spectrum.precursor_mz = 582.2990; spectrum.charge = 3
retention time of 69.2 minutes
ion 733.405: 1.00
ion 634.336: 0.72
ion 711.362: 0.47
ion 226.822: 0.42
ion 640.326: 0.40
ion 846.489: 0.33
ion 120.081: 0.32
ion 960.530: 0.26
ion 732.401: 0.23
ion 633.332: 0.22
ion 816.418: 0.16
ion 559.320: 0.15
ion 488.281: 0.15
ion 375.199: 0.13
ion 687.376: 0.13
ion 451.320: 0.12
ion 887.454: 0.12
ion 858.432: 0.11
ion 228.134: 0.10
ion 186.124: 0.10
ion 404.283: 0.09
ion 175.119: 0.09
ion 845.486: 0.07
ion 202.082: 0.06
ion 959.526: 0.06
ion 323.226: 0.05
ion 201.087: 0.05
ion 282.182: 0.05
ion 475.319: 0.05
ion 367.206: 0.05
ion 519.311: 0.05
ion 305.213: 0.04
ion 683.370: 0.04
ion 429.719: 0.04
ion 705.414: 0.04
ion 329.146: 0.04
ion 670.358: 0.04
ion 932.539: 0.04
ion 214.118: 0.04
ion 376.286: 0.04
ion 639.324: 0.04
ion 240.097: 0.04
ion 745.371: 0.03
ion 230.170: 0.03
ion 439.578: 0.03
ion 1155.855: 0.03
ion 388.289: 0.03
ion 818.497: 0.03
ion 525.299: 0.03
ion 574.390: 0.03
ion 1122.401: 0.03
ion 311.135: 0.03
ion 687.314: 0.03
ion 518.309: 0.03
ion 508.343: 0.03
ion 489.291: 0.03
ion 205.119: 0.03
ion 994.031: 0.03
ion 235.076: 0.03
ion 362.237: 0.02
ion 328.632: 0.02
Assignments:
* 175.119 = y1
* 375.199 = y3
* 488.281 = y4
* 559.320 = y5
* 687.376 = y6
* 816.418 = y7
* 887.454 = y8
* 362.237 = b1
* 525.299 = b2
* 640.326 = b3
* 711.362 = b4
* 858.432 = b5
* 670.358 = y6-NH3
* 683.370 = a4
* 311.135 = internal-AEQ-H2O
* 329.146 = internal-AEQ
* 120.081 = immonium F
* 305.213 = tag ion
First choice: [+304.2071]-GYDAFAEQALAER
Match confidence: confident, 99%
Modified residues: a TMTpro tag on the N-terminus
Chemical formula: C71[13C]7H118N18[15N]2O25
Calculated mass: 1743.8753 Da
Cleavages seen: 11 of 12

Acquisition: Proteolytic enzyme: trypsin. Mass spectrometer: Orbitrap Fusion Lumos.